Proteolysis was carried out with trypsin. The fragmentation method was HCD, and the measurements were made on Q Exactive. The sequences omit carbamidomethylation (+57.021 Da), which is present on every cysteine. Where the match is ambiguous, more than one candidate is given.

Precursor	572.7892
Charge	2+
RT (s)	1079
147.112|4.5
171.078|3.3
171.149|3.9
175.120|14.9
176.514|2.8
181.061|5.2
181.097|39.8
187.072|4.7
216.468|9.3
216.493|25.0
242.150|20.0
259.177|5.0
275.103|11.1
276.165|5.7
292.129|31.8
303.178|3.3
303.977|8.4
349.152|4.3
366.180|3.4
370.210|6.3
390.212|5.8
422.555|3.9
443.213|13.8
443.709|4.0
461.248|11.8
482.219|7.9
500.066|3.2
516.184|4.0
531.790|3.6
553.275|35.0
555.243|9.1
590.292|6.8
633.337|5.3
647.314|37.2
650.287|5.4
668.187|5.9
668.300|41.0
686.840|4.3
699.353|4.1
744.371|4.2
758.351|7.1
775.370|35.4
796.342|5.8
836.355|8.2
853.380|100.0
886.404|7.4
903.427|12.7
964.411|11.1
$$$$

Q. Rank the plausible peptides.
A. GALQQGEASQR (confident)

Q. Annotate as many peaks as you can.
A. 175.12 -> y1 | 303.18 -> y2 | 390.21 -> y3 | 461.25 -> y4 | 590.29 -> y5 | 647.31 -> y6 | 775.37 -> y7 | 903.43 -> y8 | 242.15 -> b3 | 370.21 -> b4 | 758.35 -> y7-NH3 | 886.40 -> y8-NH3 | 443.21 -> y8-H2O(2+) | 443.71 -> y8-NH3(2+)

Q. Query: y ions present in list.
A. y1, y2, y3, y4, y5, y6, y7 and y8.

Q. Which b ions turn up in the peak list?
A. b3 and b4.

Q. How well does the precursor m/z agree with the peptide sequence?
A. Error +0.5 ppm vs. calculated m/z 572.7889.